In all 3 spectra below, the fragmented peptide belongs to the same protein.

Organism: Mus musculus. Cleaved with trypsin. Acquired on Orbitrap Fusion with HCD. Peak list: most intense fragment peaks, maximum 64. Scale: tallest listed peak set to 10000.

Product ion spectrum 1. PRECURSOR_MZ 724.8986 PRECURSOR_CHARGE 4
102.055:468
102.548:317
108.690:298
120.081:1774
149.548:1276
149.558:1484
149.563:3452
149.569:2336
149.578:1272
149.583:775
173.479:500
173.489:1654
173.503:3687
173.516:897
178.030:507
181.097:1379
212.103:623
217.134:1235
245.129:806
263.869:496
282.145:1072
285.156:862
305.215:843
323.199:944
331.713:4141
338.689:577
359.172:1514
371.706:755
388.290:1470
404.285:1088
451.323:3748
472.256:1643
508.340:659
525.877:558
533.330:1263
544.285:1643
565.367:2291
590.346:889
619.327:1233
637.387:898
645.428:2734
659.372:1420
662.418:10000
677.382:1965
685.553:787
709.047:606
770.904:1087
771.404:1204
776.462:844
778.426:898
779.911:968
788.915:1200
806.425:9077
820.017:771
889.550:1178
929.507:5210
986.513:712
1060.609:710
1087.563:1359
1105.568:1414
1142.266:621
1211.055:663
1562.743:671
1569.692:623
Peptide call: (+304.21)-VEGSEPTTPFNLFIGNLNPNK(+304.21)
Conf.: 0.99
Assignments: {"451.323": "y(1)", "565.367": "y(2)", "662.418": "y(3)", "331.713": "y(3)^2+", "776.462": "y(4)", "889.550": "y(5)", "1060.609": "y(7)", "404.285": "b(1)", "533.330": "b(2)", "590.346": "b(3)", "677.382": "b(4)", "806.425": "b(5)", "1105.568": "b(8)", "323.199": "y(3)-17^2+", "659.372": "b(4)-18", "986.513": "b(7)-18", "1087.563": "b(8)-18", "778.426": "a(5)", "212.103": "int(NP)", "217.134": "int(PF-28)", "245.129": "int(PF)", "285.156": "int(IGN)", "359.172": "int(PFN)", "472.256": "int(PFNL)", "619.327": "int(PFNLF)", "102.055": "Imm-E", "120.081": "Imm-F", "305.215": "cleaved tag"}

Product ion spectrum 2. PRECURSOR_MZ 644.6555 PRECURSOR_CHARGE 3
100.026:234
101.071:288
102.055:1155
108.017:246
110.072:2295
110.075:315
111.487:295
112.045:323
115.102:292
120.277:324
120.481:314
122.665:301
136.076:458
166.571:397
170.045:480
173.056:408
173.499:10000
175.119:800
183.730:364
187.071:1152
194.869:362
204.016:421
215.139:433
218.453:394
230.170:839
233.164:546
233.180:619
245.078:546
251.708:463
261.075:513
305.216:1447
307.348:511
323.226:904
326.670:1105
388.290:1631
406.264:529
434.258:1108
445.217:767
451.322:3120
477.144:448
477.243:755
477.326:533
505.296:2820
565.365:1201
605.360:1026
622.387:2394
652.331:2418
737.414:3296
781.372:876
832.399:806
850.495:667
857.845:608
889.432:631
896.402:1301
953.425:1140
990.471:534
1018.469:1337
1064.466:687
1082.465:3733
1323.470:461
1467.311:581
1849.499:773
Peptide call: (+304.21)-EAM(+15.99)EDGEIDGNK(+304.21)
Conf.: 0.99
Assignments: {"451.322": "y(1)", "565.365": "y(2)", "622.387": "y(3)", "737.414": "y(4)", "850.495": "y(5)", "434.258": "b(1)", "505.296": "b(2)", "652.331": "b(3)", "781.372": "b(4)", "896.402": "b(5)", "953.425": "b(6)", "1082.465": "b(7)", "605.360": "y(3)-17", "832.399": "b(5)-64", "1018.469": "b(7)-64", "1064.466": "b(7)-18", "406.264": "a(1)", "173.056": "int(DG)", "187.071": "int(GE)", "245.078": "int(ED)", "102.055": "Imm-E", "305.216": "cleaved tag"}

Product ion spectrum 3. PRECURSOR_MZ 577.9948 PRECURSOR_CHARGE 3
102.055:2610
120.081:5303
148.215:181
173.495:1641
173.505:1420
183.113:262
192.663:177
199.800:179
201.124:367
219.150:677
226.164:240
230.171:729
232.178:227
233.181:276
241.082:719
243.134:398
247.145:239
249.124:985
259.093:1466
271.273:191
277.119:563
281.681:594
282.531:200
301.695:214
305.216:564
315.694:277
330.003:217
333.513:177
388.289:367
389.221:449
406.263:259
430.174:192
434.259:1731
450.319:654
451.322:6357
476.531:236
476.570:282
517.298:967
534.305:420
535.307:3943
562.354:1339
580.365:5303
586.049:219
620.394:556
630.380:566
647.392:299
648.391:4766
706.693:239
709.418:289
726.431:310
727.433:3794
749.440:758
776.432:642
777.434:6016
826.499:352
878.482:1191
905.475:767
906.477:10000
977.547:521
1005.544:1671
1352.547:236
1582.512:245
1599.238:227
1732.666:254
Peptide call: (+304.21)-ETLEEVFEK(+304.21)
Conf.: 0.99
Assignments: {"451.322": "y(1)", "226.164": "y(1)^2+", "580.365": "y(2)", "727.433": "y(3)", "826.499": "y(4)", "434.259": "b(1)", "535.307": "b(2)", "648.391": "b(3)", "777.434": "b(4)", "906.477": "b(5)", "1005.544": "b(6)", "562.354": "y(2)-18", "281.681": "y(2)-18^2+", "709.418": "y(3)-18", "517.298": "b(2)-18", "630.380": "b(3)-18", "406.263": "a(1)", "620.394": "a(3)", "749.440": "a(4)", "878.482": "a(5)", "977.547": "a(6)", "219.150": "int(VF-28)", "241.082": "int(EE-18)", "243.134": "int(LE)", "247.145": "int(VF)", "249.124": "int(FE-28)", "259.093": "int(EE)", "277.119": "int(FE)", "102.055": "Imm-E", "120.081": "Imm-F", "305.216": "cleaved tag"}

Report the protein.
Nucleolin (Ncl, P09405).

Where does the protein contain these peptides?
VEGSEPTTPFNLFIGNLNPNK (300-320), ETLEEVFEK (501-509), EAMEDGEIDGNK (625-636).

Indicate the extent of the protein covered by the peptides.
Sequence coverage is 6% (42 of 707 residues).